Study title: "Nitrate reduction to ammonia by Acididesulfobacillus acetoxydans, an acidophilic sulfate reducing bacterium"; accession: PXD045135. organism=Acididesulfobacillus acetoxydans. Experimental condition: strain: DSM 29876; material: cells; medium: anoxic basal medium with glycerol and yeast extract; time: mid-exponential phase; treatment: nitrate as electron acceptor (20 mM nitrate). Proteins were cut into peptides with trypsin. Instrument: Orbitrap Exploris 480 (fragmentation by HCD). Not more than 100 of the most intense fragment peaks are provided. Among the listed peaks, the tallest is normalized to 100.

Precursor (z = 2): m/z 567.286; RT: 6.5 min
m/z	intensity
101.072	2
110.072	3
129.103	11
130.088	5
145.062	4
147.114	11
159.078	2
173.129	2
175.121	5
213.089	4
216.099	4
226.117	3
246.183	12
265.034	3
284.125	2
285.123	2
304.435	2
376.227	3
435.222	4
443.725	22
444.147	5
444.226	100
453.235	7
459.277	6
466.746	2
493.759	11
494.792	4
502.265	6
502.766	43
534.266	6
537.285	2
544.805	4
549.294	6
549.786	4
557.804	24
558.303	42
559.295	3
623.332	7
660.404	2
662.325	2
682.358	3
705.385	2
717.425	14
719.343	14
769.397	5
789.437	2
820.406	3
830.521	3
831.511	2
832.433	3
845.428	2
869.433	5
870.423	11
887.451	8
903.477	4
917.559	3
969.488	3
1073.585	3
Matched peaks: immonium Q 101.072, y1 175.121, b2-H2O 213.089, internal SGA 216.099, b3-H2O 284.125, y10-NH3++ 443.725, y11-H2O++ 493.759, y11++ 502.766, y6 534.266, y7 662.325, y8 719.343, y9 832.433, y10 903.477
Proposed peptide: ETALGQSGAGSR (prob. 99%)
Elemental formula: C44H76N16O19
Calculated monoisotopic mass: 1132.5473 Da
Intensity explained: 25%
Bonds covered: 7 of 11
From protein: Uncharacterized protein (DEACI_2859, A0A8S0XC92)
Position in protein: 74-85
Organism: Acididesulfobacillus acetoxydans
Neutral mass: 1132.557 Da
Residues the ladder does not order: S7-S11